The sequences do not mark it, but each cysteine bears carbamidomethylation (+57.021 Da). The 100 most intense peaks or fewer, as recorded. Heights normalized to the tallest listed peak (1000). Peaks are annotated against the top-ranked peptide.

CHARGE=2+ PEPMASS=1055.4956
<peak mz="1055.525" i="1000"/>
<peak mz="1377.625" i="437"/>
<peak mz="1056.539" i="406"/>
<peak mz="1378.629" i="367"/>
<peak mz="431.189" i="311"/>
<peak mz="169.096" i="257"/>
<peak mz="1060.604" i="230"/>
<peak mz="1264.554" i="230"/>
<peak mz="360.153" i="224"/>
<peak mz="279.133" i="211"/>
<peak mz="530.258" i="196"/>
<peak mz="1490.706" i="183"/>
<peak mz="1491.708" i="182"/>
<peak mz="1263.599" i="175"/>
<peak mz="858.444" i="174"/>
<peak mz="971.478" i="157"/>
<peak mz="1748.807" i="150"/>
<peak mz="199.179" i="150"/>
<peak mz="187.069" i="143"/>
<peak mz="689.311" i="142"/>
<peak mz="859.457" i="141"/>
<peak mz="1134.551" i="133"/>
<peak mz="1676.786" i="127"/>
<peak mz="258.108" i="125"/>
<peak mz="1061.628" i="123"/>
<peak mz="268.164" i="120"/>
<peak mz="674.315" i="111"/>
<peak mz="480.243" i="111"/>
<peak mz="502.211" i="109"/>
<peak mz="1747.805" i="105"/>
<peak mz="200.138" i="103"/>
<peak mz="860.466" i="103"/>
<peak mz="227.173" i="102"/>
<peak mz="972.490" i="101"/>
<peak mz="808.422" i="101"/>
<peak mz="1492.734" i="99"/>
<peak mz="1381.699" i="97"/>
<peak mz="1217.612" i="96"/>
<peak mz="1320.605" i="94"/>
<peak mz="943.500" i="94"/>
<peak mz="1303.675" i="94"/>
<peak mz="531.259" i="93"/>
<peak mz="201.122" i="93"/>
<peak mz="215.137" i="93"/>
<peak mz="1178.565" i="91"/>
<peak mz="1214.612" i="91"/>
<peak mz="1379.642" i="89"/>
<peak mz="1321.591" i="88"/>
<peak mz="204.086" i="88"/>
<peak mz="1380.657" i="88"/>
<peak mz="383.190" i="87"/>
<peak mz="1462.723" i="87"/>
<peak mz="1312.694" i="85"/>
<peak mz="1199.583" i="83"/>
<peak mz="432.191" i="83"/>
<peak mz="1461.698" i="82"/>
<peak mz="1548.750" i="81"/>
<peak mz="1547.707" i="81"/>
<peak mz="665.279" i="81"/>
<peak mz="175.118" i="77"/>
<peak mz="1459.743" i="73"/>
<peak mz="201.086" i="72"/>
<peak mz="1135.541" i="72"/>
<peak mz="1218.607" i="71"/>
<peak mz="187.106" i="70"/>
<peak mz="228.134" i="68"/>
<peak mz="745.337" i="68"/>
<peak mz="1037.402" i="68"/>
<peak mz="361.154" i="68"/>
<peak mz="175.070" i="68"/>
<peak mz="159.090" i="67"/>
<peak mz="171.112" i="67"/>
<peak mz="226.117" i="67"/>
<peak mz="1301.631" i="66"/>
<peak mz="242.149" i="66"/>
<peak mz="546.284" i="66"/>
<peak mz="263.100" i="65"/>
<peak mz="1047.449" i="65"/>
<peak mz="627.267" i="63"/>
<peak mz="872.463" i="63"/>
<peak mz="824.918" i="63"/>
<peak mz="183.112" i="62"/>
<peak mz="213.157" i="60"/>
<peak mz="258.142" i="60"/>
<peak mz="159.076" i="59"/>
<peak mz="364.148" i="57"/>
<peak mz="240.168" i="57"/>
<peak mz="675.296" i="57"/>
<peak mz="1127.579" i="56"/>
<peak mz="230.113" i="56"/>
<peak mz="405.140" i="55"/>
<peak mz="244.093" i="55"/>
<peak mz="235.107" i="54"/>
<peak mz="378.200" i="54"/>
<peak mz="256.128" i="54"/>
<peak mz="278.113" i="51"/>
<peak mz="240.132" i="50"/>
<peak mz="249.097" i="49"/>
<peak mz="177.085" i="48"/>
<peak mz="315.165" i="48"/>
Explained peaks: y2 +SA 177.085, b2 +IL 227.173, b7 808.422, b8 +Y 971.478, b9 +Y 1134.551, b10 +E 1263.599, b11 +G 1320.605, b12 +G 1377.625, b12^2 689.311, b13 +I 1490.706, b14 +G 1547.707, b15 +E 1676.786, b16 +A 1747.805, y2-18 159.076, a2 199.179, a13 1462.723, internal GGI 228.134, internal AVS-18 240.132, internal EGG 244.093, internal GEA 258.108, internal AVS 258.142, b8+i 972.490, b12+i 1378.629, b12+2i 1379.642, b12+3i 1380.657, b13+i 1491.708, b16+i 1748.807
Peptide call: ILTVEDHYYEGGIGEAVSSA (0.90)
Modifications: none
Intensity explained: 30%
Backbone bonds with an ion: 12 of 19
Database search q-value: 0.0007
Protein: Transketolase (TKT, P29401)
Taxon: Homo sapiens
Observed mass: 2108.977 Da
Cleavage: one end was not made by the enzyme
Order not shown by the fragments: T3-H7, V17-S18, S19-A20

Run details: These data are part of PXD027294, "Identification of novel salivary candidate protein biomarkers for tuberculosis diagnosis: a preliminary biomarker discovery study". Sample source (organism): Homo sapiens. The sample: material: saliva. Proteolysis: trypsin. Spectra from Q Exactive, fragmentation method HCD.